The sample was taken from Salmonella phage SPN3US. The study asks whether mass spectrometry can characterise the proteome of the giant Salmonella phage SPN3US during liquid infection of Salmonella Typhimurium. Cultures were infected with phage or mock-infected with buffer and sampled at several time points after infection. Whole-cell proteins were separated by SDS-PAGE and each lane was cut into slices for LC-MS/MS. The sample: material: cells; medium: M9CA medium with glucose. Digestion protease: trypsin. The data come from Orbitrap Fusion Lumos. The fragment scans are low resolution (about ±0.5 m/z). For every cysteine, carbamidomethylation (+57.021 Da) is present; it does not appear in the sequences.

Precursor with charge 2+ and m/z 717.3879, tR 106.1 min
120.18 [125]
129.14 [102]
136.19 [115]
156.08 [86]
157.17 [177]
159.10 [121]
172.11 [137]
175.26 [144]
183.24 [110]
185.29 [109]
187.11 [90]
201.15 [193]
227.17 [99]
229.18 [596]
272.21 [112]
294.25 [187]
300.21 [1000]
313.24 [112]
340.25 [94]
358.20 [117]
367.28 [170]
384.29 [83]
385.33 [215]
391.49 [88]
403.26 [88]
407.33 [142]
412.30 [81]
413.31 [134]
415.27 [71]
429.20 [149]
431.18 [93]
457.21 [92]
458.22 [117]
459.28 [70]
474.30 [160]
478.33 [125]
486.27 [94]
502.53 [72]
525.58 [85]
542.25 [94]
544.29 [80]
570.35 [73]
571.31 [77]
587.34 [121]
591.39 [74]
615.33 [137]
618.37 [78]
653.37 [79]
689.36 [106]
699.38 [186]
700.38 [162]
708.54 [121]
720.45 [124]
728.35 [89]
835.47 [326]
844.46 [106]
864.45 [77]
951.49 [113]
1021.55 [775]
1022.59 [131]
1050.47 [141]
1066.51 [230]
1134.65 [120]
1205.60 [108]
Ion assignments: 300.21 b3, 1021.55 y8, 229.18 b2, 835.47 y7, 385.33 a4, 201.15 a2, 294.25 y2, 407.33 y3, 413.31 b4, 1022.59 y8+i, 478.33 y4, 120.18 imm F, 720.45 y6, 159.10 imm W, 708.54 precursor-18(2+), 1134.65 y9, 272.21 a3, 1205.60 y10, 129.14 y1-18, 571.31 a5, 591.39 y5, 502.53 y8-18(2+)
Putative peptide: IDAIWDELAIFK
Match confidence: 0.99
Mods: none; Molecular formula: C69H104N14O19; Calculated mass: 1432.7602 Da; Precursor error: +0.7 ppm; Intensity explained: 51%; Precursor neutral mass: 1432.761 Da; Stretches of unproven order: I1-D2, F11-K12